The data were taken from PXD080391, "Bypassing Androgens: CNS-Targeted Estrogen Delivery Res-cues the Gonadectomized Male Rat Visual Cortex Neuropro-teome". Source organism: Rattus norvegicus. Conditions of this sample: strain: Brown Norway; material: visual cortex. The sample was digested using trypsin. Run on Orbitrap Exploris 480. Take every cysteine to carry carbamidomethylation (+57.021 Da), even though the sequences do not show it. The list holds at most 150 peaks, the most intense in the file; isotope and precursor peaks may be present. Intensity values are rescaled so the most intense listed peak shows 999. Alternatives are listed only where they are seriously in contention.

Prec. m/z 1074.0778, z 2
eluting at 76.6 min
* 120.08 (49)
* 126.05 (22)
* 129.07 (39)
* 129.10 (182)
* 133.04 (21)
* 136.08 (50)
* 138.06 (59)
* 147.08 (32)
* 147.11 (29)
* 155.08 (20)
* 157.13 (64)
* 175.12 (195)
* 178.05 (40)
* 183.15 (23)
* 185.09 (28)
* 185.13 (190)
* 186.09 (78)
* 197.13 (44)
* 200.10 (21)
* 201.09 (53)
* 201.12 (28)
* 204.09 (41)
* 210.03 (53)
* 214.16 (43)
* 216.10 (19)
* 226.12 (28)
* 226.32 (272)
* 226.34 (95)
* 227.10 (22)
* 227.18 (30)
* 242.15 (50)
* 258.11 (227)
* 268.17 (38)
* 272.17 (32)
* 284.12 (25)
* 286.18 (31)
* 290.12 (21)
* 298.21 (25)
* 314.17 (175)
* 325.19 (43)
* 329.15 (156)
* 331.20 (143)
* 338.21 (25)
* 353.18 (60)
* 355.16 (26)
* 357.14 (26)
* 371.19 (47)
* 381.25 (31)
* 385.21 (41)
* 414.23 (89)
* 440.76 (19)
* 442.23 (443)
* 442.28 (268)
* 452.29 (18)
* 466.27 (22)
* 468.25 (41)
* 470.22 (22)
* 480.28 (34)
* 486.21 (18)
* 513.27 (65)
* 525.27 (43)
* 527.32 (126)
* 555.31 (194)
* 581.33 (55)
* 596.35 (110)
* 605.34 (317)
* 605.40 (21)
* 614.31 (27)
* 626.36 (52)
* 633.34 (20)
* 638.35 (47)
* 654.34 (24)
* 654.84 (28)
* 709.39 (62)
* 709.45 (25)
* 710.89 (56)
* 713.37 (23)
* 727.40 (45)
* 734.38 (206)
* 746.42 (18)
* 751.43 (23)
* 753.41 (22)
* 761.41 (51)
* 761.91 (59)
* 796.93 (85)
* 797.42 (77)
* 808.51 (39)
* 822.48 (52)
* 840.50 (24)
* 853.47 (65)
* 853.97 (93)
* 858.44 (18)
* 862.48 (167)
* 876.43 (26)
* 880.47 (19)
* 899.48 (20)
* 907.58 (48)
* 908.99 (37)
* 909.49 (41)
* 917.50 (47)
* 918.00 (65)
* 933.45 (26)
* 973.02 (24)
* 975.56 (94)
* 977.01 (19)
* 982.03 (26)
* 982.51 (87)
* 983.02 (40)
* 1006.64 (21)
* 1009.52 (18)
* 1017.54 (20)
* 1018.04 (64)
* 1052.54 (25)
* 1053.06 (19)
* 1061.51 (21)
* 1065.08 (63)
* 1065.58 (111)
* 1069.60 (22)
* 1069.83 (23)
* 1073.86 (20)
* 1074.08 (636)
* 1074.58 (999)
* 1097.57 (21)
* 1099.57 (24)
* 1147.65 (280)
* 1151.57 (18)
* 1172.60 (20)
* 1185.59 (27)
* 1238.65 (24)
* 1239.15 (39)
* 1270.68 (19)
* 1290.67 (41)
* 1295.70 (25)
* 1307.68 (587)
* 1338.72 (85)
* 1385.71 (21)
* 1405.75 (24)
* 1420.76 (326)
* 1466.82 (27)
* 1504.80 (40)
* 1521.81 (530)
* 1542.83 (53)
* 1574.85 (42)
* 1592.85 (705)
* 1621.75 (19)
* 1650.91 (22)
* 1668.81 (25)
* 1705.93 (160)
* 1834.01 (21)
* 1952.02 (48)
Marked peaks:
- y1 +R, 175.12
- y4 +PAV, 442.28
- y5 +Y, 605.34
- y6 +E, 734.38
- y7 +K, 862.48
- y8 +L, 975.56
- y10 +AT, 1147.65
- y11 +C, 1307.68
- y11++, 654.34
- y12 +L, 1420.76
- y12++, 710.89
- y13 +T, 1521.81
- y13++, 761.41
- y14 +A, 1592.85
- y14++, 796.93
- y15 +I, 1705.93
- y15++, 853.47
- y16 +Q, 1834.01
- y16++, 917.50
- y17++ +E, 982.03
- y18++ +A, 1017.54
- b2 +LA, 185.13
- b3 +E, 314.17
- b4 +Q, 442.23
- b5 +I, 555.31
- b6 +A, 626.36
- b7 +T, 727.40
- b11, 1172.60
- b14 +LKE, 1542.83
- y13-NH3, 1504.80
- y14-H2O, 1574.85
- y16-NH3++, 908.99
- y17-H2O++, 973.02
- b7-H2O, 709.39
- b8-H2O, 822.48
- b9-H2O, 982.51
- a2, 157.13
- a3, 286.18
- a4, 414.23
- a5, 527.32
- precursor-H2O++, 1065.08
- precursor-NH3++, 1065.58
- precursor++, 1074.08
- int AE, 201.09
- int QI-CO, 214.16
- int QI, 242.15
- int EQ, 258.11
- int PAV, 268.17
- int AEQ, 329.15
- int EQI-H2O, 353.18
- int EQI, 371.19
- imm(C(cam)), 133.04
- imm(Y), 136.08
- y11++ M+1, 654.84
- y13++ M+1, 761.91
- y14++ M+1, 797.42
- y15++ M+1, 853.97
- y16-NH3++ M+1, 909.49
- y16++ M+1, 918.00
- precursor++ M+1, 1074.58
Call: LAEQIATLCATLKEYPAVR
Estimated probability: 0.99
Mods: only the fixed ones | Theoretical neutral mass: 2146.1456 Da | Intensity explained: 73% | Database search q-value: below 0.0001 | Measured neutral mass: 2146.141 Da | Order taken from the database: A10-T11, P16-V18